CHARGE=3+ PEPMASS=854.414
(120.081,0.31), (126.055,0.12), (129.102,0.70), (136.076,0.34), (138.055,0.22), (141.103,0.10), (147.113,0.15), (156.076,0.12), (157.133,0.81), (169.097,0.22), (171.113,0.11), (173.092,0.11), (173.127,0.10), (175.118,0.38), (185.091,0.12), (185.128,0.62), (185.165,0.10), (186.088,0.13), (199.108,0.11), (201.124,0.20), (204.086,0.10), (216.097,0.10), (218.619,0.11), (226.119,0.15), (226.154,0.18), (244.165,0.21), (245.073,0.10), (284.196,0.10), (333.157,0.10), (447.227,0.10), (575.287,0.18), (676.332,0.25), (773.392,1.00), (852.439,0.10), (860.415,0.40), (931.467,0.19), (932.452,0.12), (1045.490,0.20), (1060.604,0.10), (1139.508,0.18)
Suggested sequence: AIVTDENDRVAGQFNASPTGANSAR (0.90)
Modified residues: none
Calculated mass: 2560.2266 Da
Bond coverage: 11 of 24
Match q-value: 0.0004
Residues the ladder does not order: A1-I2, T4-D8, R9-F14, G20-A21, N22-A24
Peaks accounted for:
175.12 y1
447.23 y4
575.29 y6
676.33 y7
773.39 y8
860.42 y9
931.47 y10
1045.49 y11
852.44 y17++
1139.51 y22++
185.13 b2
284.20 b3
157.13 a2
171.11 internal VA
173.13 internal VT-CO
185.09 internal SP
186.09 internal GQ
199.11 internal PT
201.12 internal VT
333.16 internal GQF
120.08 Imm-F

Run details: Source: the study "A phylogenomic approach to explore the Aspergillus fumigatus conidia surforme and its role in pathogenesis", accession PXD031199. Recorded for this sample: material: conidial surface peptides (trypsin shaving); medium: potato dextrose agar. The digesting enzyme was trypsin. Spectra from Q Exactive HF.